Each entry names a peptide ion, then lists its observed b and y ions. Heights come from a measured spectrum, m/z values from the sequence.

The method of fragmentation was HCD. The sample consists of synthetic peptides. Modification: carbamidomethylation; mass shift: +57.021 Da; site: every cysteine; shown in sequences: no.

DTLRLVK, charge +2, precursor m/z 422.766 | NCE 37
147.113;41 y1
217.082;13 b2
243.637;12 b4²⁺
246.181;8 y2
300.179;1 b5²⁺
314.729;1 y5²⁺
330.166;2 b3
359.265;3 y3
365.253;9 y6²⁺
486.267;100 b4
515.366;14 y4
599.351;45 b5
628.450;34 y5
698.420;12 b6
729.498;4 y6

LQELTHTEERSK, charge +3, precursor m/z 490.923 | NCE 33
147.113;8 y1
234.145;3 y2
242.150;28 b2
371.193;7 b3
375.193;4 y6²⁺
390.246;4 y3
443.723;25 y7²⁺
494.246;26 y8²⁺
519.289;13 y4
550.788;18 y9²⁺
615.310;100 y10²⁺
648.331;14 y5
662.828;7 b11²⁺
679.339;40 y11²⁺
749.379;28 y6
886.438;14 y7
987.485;10 y8

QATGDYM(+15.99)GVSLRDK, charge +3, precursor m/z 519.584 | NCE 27
147.113;8 y1
200.103;7 b2
262.140;2 y2
301.151;1 b3
309.682;7 y5²⁺
359.216;4 y6²⁺
387.727;11 y7²⁺
418.241;2 y3
461.245;15 y8²⁺
531.325;5 y4
542.776;50 y9²⁺
600.290;38 y10²⁺
618.357;42 y5
628.801;100 y11²⁺
648.306;2 b12²⁺
679.324;70 y12²⁺
714.843;16 y13²⁺
717.425;4 y6
774.447;26 y7
921.482;2 y8

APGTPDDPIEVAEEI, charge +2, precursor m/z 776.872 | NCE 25
132.102;22 y1
261.145;41 y2
327.166;11 b4
390.187;14 y3
461.224;20 y4
654.273;17 b7
864.410;33 b9
993.452;94 b10
1092.521;100 b11
1163.558;50 b12
1292.600;55 b13

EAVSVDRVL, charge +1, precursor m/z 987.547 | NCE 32
201.087;9 b2
300.155;9 b3
387.187;10 b4
387.271;100 y3
502.298;5 y4
601.367;3 y5
688.399;6 y6
757.384;54 b7
856.452;24 b8
858.504;33 y8

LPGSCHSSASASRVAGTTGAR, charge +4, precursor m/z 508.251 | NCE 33
175.119;30 y1
303.178;7 y3
490.237;7 b15³⁺
505.926;10 y16³⁺
523.789;7 y11²⁺
559.269;11 y17³⁺
567.305;21 y12²⁺
588.280;13 y18³⁺
602.823;23 y13²⁺
607.287;61 y19³⁺
633.331;13 y7
639.638;100 y20³⁺
646.339;58 y14²⁺
689.855;48 y15²⁺
758.385;27 y16²⁺
881.916;7 y18²⁺
910.427;10 y19²⁺

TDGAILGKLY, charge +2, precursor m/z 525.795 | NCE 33
182.081;72 y1
217.082;39 b2
274.103;25 b3
295.165;34 y2
345.140;42 b4
353.729;2 y6²⁺
423.260;26 y3
435.258;3 b9²⁺
458.225;31 b5
475.271;2 y9²⁺
480.282;92 y4
571.309;12 b6
593.366;100 y5
706.450;40 y6
756.425;20 b8
777.487;16 y7
834.508;21 y8
869.509;20 b9
949.535;22 y9

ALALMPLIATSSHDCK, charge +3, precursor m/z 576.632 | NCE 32
147.113;2 y1
185.128;77 b2
256.166;33 b3
307.143;17 y2
369.250;7 b4
417.674;1 y7²⁺
422.170;5 y3
453.193;2 y8²⁺
500.290;2 b5
509.735;9 y9²⁺
559.229;6 y4
566.277;6 y10²⁺
614.803;100 y11²⁺
646.261;7 y5
680.323;31 y12²⁺
710.427;1 b7
733.293;12 y6
736.865;4 y13²⁺
772.384;6 y14²⁺
834.341;25 y7
905.378;49 y8
1018.462;33 y9
1131.546;9 y10
1228.599;32 y11
1359.640;2 y12

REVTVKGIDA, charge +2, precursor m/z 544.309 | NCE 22
205.082;8 y2
318.166;2 y3
375.187;7 y4
385.219;2 b3
385.730;6 b7²⁺
442.272;58 b8²⁺
499.785;100 b9²⁺
503.282;6 y5
585.336;18 b5
602.351;6 y6
703.398;3 y7
713.430;23 b6
770.452;3 b7
883.536;2 b8

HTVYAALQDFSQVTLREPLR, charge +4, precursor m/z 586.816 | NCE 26
175.119;3 y1
239.114;2 b2
251.126;2 b4²⁺
322.164;9 b6²⁺
378.706;8 b7²⁺
385.256;2 y3
492.303;3 y8²⁺
500.248;2 b9²⁺
530.286;7 y13³⁺
556.333;9 y9²⁺
567.981;6 y14³⁺
572.283;21 b5
599.849;26 y10²⁺
615.339;5 y16³⁺
643.320;78 b6
673.383;41 y11²⁺
681.328;5 b12²⁺
686.353;2 b18³⁺
730.896;100 y12²⁺
756.404;20 b7
794.926;70 y13²⁺
851.468;8 y14²⁺
999.489;5 b9

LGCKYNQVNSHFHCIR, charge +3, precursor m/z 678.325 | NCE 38
171.113;9 b2
175.119;70 y1
288.203;11 y2
331.143;15 b3
448.234;40 y3
535.751;8 y8²⁺
585.285;100 y9²⁺
585.293;100 y4
732.361;86 y5
787.868;12 y12²⁺
864.403;11 b7
869.420;39 y6
956.452;32 y7
1070.495;58 y8

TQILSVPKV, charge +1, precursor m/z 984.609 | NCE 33
230.114;100 b2
343.198;53 b3
343.234;64 y3
442.302;5 y4
456.282;14 b4
543.314;16 b5
642.419;6 y6
867.530;13 b8

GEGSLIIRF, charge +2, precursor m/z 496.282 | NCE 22
166.086;82 y1
187.071;54 b2
244.093;11 b3
322.187;23 y2
331.125;13 b4
413.743;13 b8²⁺
435.271;38 y3
444.209;18 b5
548.355;59 y4
661.440;35 y5
748.472;13 y6
805.493;100 y7

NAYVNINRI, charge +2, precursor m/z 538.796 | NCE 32
132.102;1 y1
186.087;38 b2
288.203;3 y2
349.151;46 b3
402.246;17 y3
448.219;2 b4
473.249;1 b8²⁺
515.330;17 y4
629.373;95 y5
675.346;1 b6
728.441;100 y6
891.505;83 y7
945.490;1 b8
962.542;4 y8